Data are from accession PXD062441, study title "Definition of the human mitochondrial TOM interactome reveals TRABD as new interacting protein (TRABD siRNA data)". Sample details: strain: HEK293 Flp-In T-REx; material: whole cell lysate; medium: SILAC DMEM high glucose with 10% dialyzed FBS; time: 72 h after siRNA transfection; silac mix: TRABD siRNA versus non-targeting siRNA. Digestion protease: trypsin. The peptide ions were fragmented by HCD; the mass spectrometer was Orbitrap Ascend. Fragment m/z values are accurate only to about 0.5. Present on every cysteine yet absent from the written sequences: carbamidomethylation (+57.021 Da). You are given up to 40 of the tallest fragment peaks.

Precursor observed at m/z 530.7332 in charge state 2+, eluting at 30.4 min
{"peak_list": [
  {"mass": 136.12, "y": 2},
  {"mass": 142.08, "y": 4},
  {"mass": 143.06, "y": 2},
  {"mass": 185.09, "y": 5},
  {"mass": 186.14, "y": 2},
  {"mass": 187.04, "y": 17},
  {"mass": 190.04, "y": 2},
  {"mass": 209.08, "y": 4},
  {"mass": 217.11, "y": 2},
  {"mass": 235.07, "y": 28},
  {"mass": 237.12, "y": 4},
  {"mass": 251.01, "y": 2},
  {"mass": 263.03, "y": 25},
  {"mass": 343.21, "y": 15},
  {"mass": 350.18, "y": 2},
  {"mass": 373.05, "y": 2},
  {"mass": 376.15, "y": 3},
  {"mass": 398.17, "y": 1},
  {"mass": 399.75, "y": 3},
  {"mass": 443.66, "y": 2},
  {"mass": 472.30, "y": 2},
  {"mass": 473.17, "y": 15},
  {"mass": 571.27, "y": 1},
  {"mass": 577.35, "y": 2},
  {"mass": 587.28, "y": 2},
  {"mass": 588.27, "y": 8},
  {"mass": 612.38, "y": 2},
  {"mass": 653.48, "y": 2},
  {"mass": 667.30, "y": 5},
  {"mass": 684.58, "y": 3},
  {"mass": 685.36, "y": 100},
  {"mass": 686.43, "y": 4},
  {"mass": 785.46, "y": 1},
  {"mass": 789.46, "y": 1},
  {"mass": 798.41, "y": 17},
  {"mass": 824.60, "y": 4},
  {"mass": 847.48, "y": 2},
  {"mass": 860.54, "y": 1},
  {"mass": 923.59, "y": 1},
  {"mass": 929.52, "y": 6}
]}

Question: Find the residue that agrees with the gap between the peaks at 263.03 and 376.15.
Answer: The separation is 113.12, consistent with leucine or isoleucine (L/I) at residue mass 113.08.

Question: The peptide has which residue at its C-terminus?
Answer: The residue is arginine (R).

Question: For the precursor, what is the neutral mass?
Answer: 1059.452 Da = 2 × (m/z − 1.00728).

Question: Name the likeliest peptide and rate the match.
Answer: {"MMIPDCQR[+10.0083]": 0.99}

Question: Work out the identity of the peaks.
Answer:
185.09 → y_1
235.07 → a_2
263.03 → b_2
343.21 → y_5²⁺
376.15 → b_3
399.75 → y_6²⁺
473.17 → y_3
588.27 → y_4 or b_5
667.30 → y_5-H2O
685.36 → y_5
686.43 → y_5 isotope
798.41 → y_6
929.52 → y_7